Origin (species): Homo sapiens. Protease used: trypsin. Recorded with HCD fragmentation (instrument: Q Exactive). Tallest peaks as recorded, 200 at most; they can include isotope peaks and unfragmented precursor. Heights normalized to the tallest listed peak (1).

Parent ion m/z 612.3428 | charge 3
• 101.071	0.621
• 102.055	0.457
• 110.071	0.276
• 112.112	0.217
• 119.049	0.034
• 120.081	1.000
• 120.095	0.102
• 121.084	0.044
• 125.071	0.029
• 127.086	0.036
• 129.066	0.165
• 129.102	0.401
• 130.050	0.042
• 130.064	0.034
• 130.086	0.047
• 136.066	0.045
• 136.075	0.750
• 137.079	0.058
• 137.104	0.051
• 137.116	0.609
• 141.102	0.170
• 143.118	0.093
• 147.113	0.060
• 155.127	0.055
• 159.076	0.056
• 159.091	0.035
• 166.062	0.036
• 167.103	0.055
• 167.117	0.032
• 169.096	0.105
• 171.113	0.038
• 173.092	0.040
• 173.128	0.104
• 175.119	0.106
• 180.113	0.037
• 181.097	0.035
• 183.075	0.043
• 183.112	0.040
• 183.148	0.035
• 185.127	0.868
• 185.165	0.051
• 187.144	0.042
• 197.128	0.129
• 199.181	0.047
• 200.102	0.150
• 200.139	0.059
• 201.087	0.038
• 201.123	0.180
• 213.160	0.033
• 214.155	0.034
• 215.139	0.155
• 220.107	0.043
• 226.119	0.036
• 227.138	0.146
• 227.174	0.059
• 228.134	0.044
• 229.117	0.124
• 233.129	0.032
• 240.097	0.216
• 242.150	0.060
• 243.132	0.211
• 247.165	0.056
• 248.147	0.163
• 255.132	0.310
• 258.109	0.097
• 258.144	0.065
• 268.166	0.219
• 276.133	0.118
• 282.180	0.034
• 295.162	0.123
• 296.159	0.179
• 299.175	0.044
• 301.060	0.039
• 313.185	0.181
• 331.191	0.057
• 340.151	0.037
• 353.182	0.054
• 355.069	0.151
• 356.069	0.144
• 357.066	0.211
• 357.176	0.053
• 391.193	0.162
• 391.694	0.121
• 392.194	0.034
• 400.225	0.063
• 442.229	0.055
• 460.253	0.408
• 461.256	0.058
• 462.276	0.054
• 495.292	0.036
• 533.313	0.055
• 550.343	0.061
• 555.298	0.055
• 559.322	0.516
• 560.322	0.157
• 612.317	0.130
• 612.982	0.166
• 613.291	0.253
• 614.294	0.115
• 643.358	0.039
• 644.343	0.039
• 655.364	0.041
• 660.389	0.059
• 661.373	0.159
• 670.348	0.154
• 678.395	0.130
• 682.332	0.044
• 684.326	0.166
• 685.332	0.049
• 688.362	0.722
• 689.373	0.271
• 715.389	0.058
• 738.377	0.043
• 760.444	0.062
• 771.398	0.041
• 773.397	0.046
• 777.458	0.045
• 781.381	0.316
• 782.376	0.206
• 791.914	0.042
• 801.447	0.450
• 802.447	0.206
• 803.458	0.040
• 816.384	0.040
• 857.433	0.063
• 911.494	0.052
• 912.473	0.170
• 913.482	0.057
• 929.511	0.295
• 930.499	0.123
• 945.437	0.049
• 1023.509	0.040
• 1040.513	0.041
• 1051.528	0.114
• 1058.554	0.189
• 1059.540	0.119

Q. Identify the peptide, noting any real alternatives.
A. QK[Label:13C(6)15N(2)]LTAQVEQLEVFQR[Label:13C(6)15N(4)]
Chance of being right: 99%
Also possible: n/a

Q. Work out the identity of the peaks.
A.
ion	m/z
y1+	185.127
y2+	313.185
y3+	460.253
y4+	559.322
y5+	688.362
y6+	801.447
y7+	929.511
y8+	1058.554
b5+	550.343
b6+	678.395
y1-H2O+	167.117
y2-NH3+	296.159
y5-H2O+	670.348
y7-H2O+	911.494
y7-NH3+	912.473
b2-H2O+	247.165
b2-NH3+	248.147
b4-NH3+	462.276
b5-NH3+	533.313
b6-H2O+	660.389
b6-NH3+	661.373
b6-NH3++	331.191
b7-NH3+	760.444
a1+	101.071
internal TA	173.092
internal LT-CO	187.144
internal LT-H2O	197.128
internal AQ	200.102
internal QV-CO	200.139
internal VE-CO	201.123
internal QL-CO	214.155
internal LT	215.139
internal QV	228.134
internal VE	229.117
internal EQ-H2O	240.097
internal QL	242.150
internal LE	243.132
internal EQ	258.109
internal FQ	276.133
internal QVE	357.176
immonium E	102.055
immonium F	120.081
immonium F isotope	121.084
y3+ isotope	461.256
y4+ isotope	560.322
y6+ isotope	802.447
y6+ 2nd isotope	803.458
y7-NH3+ isotope	913.482

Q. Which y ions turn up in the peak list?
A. y1, y2, y3, y4, y5, y6, y7 and y8.

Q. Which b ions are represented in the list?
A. b5 and b6.

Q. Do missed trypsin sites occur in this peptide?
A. The peptide contains none.

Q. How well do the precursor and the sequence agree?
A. A theoretical m/z of 612.3429 puts the error at -0.1 ppm.